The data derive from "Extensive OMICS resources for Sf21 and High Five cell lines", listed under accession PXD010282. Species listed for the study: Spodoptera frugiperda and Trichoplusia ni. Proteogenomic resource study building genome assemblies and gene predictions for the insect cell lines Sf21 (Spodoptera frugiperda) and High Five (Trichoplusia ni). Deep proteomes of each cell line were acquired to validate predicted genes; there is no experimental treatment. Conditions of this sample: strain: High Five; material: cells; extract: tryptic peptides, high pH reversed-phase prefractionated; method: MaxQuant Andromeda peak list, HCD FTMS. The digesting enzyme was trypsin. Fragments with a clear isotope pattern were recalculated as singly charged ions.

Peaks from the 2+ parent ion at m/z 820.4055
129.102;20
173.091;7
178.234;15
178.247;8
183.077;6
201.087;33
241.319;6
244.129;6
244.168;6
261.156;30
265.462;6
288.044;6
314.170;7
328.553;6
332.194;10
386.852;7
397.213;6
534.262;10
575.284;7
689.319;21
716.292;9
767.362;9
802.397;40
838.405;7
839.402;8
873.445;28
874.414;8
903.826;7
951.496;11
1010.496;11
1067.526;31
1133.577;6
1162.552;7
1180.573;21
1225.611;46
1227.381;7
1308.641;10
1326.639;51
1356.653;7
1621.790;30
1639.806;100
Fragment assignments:
261.156 y2 +NK
332.194 y3 +A
575.284 y5 +DQ
689.319 y6 +N
802.397 y7 +I
873.445 y8 +A
1010.496 y9 +H
1067.526 y10 +G
534.262 y10++
1225.611 y12 +GT
1326.639 y13 +T
201.087 b2 +EA
314.170 b3 +L
767.362 b8
838.405 b9 +A
951.496 b10 +I
1180.573 b12 +ND
1308.641 b13 +Q
129.102 y1-H2O
244.129 y2-NH3
183.077 b2-H2O
397.213 b4-H2O
1162.552 b12-H2O
173.091 a2
1639.806 precursor
Putative peptide: EALTGTGHAINDQANK, 0.99
Calculated monoisotopic mass: 1638.7962 Da | From protein: Ankyrin-1-like isoform X1 (LOC113497879, A0A7E5VYS0) | Species: Trichoplusia ni | Precursor neutral mass: 1638.796 Da | Residues whose order the peaks leave open: E1-A2, G5-T6, N15-K16